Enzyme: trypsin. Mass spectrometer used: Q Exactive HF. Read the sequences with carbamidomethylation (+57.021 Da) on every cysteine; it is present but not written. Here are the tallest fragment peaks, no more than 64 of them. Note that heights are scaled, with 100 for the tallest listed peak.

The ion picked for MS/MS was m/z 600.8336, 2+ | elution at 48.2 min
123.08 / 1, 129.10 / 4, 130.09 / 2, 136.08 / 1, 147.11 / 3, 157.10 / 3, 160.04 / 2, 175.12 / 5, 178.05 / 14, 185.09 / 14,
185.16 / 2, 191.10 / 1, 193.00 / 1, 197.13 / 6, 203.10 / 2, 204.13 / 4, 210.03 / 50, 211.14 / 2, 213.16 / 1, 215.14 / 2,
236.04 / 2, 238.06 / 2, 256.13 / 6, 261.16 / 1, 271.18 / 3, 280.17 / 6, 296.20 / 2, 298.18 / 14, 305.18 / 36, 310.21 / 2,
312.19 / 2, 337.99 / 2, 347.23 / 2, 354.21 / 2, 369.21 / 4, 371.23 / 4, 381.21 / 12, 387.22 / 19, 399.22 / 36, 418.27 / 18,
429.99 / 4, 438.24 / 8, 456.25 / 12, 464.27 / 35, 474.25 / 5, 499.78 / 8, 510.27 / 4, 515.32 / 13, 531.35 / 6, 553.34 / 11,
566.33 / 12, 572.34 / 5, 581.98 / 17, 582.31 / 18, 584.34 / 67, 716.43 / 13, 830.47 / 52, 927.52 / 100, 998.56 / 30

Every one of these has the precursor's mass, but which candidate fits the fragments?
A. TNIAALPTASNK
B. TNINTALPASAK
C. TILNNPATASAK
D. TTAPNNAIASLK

D
Compare the matched b and y ions: 3 for A, 2 for B, 3 for C and 11 for D.

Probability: 0.99
Assigned peaks: {"129.10": "y_1-H2O", "130.09": "y_1-NH3", "147.11": "y_1", "185.09": "b_2-H2O", "203.10": "b_2", "256.13": "b_3-H2O", "347.23": "y_3", "418.27": "y_4", "464.27": "y_9 2+", "499.78": "y_10 2+", "510.27": "PNNAI internal", "531.35": "y_5", "716.43": "y_7", "830.47": "y_8", "927.52": "y_9", "998.56": "y_10"}